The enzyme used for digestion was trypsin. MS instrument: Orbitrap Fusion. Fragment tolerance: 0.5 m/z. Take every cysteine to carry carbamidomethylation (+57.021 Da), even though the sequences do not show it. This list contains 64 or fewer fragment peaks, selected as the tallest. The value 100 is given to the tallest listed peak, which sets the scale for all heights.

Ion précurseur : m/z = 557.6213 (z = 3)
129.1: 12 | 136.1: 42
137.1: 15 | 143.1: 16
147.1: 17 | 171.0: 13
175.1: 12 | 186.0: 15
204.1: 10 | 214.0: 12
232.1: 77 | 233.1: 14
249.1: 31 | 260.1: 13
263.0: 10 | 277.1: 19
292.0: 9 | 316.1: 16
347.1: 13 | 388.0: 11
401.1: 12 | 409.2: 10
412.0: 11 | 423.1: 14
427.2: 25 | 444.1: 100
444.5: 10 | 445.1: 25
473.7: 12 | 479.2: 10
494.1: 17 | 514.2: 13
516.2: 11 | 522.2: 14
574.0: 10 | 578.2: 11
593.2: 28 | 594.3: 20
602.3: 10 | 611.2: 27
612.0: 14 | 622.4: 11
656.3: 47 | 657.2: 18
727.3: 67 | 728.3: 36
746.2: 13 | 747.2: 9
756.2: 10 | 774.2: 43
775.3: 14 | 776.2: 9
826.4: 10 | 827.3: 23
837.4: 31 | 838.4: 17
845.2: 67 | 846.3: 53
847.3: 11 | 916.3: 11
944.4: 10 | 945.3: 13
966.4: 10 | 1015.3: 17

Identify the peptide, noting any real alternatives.
GHTESVYAVAVLPDGR - 99%

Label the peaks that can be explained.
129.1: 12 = unassigned | 136.1: 42 = imm Y
137.1: 15 = unassigned | 143.1: 16 = unassigned
147.1: 17 = unassigned | 171.0: 13 = unassigned
175.1: 12 = y1 | 186.0: 15 = unassigned
204.1: 10 = unassigned | 214.0: 12 = unassigned
232.1: 77 = y2 | 233.1: 14 = unassigned
249.1: 31 = unassigned | 260.1: 13 = unassigned
263.0: 10 = unassigned | 277.1: 19 = unassigned
292.0: 9 = unassigned | 316.1: 16 = unassigned
347.1: 13 = y3 | 388.0: 11 = unassigned
401.1: 12 = unassigned | 409.2: 10 = unassigned
412.0: 11 = unassigned | 423.1: 14 = b8++
427.2: 25 = y4-NH3 | 444.1: 100 = y4
444.5: 10 = unassigned | 445.1: 25 = unassigned
473.7: 12 = unassigned | 479.2: 10 = unassigned
494.1: 17 = b5-H2O | 514.2: 13 = unassigned
516.2: 11 = unassigned | 522.2: 14 = unassigned
574.0: 10 = unassigned | 578.2: 11 = unassigned
593.2: 28 = b6-H2O | 594.3: 20 = unassigned
602.3: 10 = unassigned | 611.2: 27 = b6
612.0: 14 = b6 M+1 | 622.4: 11 = unassigned
656.3: 47 = y6 | 657.2: 18 = y6 M+1
727.3: 67 = y7 | 728.3: 36 = y7 M+1
746.2: 13 = a7 | 747.2: 9 = unassigned
756.2: 10 = unassigned | 774.2: 43 = b7
775.3: 14 = b7 M+1 | 776.2: 9 = unassigned
826.4: 10 = y8 | 827.3: 23 = unassigned
837.4: 31 = unassigned | 838.4: 17 = unassigned
845.2: 67 = b8 | 846.3: 53 = unassigned
847.3: 11 = unassigned | 916.3: 11 = unassigned
944.4: 10 = b9 | 945.3: 13 = unassigned
966.4: 10 = unassigned | 1015.3: 17 = b10

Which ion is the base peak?
At m/z 444.1: y4, corresponding to the last 4 residues (PDGR), charge 1+.

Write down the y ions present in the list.
y1, y2, y3, y4, y6, y7 and y8.